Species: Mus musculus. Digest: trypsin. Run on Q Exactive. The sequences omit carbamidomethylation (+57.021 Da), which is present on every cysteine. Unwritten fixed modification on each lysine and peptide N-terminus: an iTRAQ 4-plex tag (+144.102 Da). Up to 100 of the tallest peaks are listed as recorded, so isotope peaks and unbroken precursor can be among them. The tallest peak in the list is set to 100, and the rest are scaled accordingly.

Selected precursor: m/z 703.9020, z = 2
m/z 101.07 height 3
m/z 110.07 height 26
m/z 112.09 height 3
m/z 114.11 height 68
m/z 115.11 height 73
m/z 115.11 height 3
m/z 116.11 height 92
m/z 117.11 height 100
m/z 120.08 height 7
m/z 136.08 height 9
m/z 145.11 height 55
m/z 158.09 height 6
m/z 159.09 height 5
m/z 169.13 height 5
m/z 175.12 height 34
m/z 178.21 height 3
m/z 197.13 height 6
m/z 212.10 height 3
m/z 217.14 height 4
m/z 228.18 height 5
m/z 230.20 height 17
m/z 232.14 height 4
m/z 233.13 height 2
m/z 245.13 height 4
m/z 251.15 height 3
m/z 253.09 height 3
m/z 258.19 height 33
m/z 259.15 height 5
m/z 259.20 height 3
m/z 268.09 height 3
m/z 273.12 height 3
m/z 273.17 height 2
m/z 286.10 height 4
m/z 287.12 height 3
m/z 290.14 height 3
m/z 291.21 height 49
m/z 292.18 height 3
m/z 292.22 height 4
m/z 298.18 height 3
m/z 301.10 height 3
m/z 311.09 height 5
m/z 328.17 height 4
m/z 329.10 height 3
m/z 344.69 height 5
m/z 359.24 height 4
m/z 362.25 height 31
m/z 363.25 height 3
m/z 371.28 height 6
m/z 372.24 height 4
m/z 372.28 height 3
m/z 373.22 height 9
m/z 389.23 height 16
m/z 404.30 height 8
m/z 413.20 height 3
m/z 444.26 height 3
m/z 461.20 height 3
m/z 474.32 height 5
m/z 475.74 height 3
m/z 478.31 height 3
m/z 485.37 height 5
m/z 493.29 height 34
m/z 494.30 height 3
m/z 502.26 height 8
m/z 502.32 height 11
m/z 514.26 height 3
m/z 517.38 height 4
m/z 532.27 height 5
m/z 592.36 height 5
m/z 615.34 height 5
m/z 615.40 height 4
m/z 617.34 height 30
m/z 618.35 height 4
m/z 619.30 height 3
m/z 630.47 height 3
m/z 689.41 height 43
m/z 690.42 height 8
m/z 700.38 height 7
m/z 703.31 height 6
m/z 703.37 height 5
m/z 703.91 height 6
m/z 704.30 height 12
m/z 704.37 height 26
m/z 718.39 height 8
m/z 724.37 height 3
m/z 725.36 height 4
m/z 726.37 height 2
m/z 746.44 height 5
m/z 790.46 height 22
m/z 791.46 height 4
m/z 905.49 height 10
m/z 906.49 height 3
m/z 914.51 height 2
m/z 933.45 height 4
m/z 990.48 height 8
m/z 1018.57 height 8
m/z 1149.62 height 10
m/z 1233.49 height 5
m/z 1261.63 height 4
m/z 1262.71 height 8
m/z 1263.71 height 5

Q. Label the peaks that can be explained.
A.
ion	m/z
reporter	114.11
reporter	115.11
reporter	115.11
reporter	116.11
reporter	117.11
tag ion	145.11
int(PV-CO)	169.13
int(PV)	197.13
int(ML-CO)	217.14
a1+	230.20
int(ML)	245.13
b1+	258.19
b1+ isotope	259.20
y1+	291.21
y1+ isotope	292.22
int(TPV)	298.18
int(PVM)	328.17
y2+	362.25
y2+ isotope	363.25
b2+	389.23
int(DTPV)	413.20
int(MLDT)	461.20
a3+	474.32
y3+	493.29
y3+ isotope	494.30
b3+	502.32
y4+	592.36
b4+	617.34
b4+ isotope	618.35
y5+	689.41
y5+ isotope	690.42
b5-H2O+	700.38
prec++	703.91
b5+	718.39
y6+	790.46
y6+ isotope	791.46
y7+	905.49
y7+ isotope	906.49
b7+	914.51
y8+	1018.57
y9+	1149.62

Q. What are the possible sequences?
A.
- IMLDTPVMAK (confidence 0.99)

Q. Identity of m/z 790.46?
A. The signal at m/z 790.46 is annotated y6+: the last 6 residues (TPVMAK), charge 1+.

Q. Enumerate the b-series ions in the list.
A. b1, b2, b3, b4, b5 and b7.